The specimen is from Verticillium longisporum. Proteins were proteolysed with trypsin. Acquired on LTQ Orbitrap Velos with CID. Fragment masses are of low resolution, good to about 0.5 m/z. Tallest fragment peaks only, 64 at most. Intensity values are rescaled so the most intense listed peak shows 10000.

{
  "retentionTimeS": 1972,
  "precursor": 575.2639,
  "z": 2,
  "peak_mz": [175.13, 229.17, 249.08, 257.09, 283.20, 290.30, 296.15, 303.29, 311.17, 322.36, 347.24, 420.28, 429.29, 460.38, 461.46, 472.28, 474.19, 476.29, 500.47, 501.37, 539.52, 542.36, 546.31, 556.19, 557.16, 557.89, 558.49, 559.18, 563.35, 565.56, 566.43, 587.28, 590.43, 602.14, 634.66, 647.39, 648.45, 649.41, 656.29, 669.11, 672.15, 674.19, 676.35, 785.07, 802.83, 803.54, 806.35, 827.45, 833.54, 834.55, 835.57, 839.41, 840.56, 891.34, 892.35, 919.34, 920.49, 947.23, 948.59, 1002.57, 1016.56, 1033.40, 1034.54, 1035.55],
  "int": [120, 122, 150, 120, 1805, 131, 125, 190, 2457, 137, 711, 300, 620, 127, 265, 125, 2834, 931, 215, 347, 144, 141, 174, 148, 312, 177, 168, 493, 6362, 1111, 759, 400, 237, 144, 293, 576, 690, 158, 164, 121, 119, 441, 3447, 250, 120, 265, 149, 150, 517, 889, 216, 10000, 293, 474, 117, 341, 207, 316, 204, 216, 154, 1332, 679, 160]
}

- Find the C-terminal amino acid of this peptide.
  Arginine, written R.

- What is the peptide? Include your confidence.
  FYYISEGDR
Posterior probability: 0.99
Other candidates: -

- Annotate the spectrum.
  839.41 = y7, 563.35 = y5, 676.35 = y6, 474.19 = b3, 311.17 = b2, 283.20 = a2, 476.29 = y4, 347.24 = y3, 674.19 = b5, 587.28 = b4, 420.28 = y7++, 840.56 = y7 isotope, 1002.57 = y8

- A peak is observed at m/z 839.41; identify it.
  m/z 839.41 is identified as y7, representing the last 7 residues (YISEGDR), charge 1+.